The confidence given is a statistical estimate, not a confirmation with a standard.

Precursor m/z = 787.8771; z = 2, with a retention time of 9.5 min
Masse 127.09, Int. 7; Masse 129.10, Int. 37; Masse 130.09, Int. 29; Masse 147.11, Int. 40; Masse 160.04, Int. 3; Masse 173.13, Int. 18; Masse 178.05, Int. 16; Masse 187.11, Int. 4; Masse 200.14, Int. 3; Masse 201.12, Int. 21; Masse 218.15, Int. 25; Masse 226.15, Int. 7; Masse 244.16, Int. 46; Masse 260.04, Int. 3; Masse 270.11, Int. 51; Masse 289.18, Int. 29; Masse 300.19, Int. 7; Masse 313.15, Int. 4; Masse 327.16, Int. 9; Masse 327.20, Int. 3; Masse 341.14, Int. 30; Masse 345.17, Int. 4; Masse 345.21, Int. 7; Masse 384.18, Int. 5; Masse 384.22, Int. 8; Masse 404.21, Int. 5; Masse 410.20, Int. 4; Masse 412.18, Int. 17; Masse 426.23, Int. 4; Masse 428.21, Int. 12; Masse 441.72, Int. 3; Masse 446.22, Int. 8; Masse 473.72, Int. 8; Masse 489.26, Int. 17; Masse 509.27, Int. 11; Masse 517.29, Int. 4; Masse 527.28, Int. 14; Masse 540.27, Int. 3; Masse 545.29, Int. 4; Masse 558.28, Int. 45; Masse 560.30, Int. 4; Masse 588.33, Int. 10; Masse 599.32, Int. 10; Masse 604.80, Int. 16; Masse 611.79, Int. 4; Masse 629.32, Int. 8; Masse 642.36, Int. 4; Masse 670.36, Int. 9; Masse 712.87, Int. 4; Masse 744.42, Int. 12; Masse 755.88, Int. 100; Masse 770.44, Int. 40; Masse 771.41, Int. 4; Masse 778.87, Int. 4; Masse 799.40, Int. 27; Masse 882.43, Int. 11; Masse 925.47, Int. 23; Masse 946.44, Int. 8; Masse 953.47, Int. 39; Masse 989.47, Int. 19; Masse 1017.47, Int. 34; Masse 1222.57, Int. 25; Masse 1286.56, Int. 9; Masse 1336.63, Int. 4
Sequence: (cam)-RLTGNAEM(ox)APGDAAK (prob. 65%)
Precursor neutral mass: 1573.740 Da
Interpreted peaks:
mz,ion
129.10,y1-H2O
130.09,y1-NH3
147.11,y1
200.14,y2-H2O
201.12,y2-NH3
218.15,y2
270.11,internal PGD
289.18,y3
341.14,internal APGD
404.21,y4
473.72,b8^2
540.27,y6-H2O
558.28,y6
599.32,b5
629.32,y7
642.36,a6
670.36,b6
755.88,p-CH4SO^2
771.41,a7
778.87,p-H2O^2
799.40,b7
882.43,b8-CH4SO
946.44,b8
953.47,b9-CH4SO
989.47,a9
1017.47,b9
1222.57,b12-CH4SO
1286.56,b12

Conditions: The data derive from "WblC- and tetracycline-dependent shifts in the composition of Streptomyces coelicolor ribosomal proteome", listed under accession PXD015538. Material from Streptomyces coelicolor A3(2) was analysed. The sample: strain: A3(2); material: 70S ribosome fraction; genotype: wblC deletion mutant; treatment: tetracycline; dose: 0.25 µg/ml; time: 2 h. Proteins were subjected to digestion with trypsin. MS/MS on Q Exactive, fragmentation by HCD.